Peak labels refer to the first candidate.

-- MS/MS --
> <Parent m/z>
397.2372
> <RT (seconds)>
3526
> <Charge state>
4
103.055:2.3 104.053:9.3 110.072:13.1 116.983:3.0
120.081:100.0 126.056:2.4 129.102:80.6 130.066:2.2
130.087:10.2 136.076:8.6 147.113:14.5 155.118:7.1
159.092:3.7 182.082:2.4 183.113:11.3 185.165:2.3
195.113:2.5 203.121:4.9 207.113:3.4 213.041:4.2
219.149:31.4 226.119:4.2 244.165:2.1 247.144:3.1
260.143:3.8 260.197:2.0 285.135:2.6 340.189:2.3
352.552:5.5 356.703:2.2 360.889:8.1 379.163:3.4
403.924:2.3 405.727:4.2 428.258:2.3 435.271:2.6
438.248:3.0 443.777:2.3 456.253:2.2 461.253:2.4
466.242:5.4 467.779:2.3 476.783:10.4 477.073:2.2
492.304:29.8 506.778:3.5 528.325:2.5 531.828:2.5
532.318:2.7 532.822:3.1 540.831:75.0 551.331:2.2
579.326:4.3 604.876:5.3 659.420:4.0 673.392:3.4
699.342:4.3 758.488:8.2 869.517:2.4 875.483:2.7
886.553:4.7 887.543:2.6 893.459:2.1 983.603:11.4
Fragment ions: {"147.113": "y1", "659.420": "y6", "758.488": "y7", "886.553": "y8", "443.777": "y8^2+", "983.603": "y9", "492.304": "y9^2+", "540.831": "y10^2+", "360.889": "y10^3+", "604.876": "y11^2+", "247.144": "b2", "129.102": "y1-18", "130.087": "y1-17", "869.517": "y8-17", "531.828": "y10-18^2+", "532.318": "y10-17^2+", "219.149": "a2", "195.113": "internal-PP", "226.119": "internal-PQ", "260.143": "internal-MK", "104.053": "imm(M)", "120.081": "imm(F)", "532.822": "y10-17^2+ 13C"}
Putative peptide: FVMKPPQVVRVGTK
ID confidence: near certain, 99%
Elemental formula: C73H124N20O17S
Precursor mass error: +1.4 ppm
Bond coverage: 8 of 13
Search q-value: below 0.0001
From protein: Eukaryotic translation initiation factor 2 subunit 2 (Eif2s2, Q99L45)
Location: 200-213
Precursor neutral mass: 1584.920 Da
Stretches of unproven order: F1-V2, V9-T13

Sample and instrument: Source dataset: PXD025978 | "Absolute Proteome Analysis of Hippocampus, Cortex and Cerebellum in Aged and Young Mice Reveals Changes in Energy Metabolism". Sampled organism(s): Mus musculus. Recorded for this sample: strain: C57BL/10J; extract: SDS lysate, MED FASP LysC and trypsin digest. Proteolysis: trypsin. Spectra from Q Exactive HF, fragmentation method HCD.